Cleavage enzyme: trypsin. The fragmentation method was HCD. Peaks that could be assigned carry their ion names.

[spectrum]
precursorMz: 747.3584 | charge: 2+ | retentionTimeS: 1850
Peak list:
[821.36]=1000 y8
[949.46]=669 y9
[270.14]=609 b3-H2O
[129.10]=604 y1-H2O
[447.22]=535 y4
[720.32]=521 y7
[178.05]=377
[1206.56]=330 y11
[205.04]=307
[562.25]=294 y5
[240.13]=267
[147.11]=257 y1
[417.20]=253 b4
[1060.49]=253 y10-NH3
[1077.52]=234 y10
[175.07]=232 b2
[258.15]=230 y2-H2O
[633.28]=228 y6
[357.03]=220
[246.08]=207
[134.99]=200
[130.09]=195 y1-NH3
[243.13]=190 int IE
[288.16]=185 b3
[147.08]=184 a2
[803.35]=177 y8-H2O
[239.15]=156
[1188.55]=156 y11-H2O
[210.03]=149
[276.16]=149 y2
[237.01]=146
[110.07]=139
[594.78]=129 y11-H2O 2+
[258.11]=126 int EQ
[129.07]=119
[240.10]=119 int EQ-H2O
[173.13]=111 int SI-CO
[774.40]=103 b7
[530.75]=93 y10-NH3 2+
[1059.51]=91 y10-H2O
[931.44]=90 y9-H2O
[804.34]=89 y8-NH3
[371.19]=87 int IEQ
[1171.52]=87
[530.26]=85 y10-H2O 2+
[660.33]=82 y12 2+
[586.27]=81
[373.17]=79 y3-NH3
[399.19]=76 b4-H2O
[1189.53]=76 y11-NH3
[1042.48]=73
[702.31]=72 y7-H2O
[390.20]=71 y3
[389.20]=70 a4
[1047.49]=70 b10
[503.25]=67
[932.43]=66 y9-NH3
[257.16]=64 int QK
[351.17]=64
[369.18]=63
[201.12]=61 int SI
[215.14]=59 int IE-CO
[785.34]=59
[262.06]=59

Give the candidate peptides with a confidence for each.
SSIEQKTSADGNEK
Estimated confidence: 0.99
Not ruled out: n/a

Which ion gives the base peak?
That peak, m/z 821.36, is y8: the last 8 residues (TSADGNEK), charge 1+.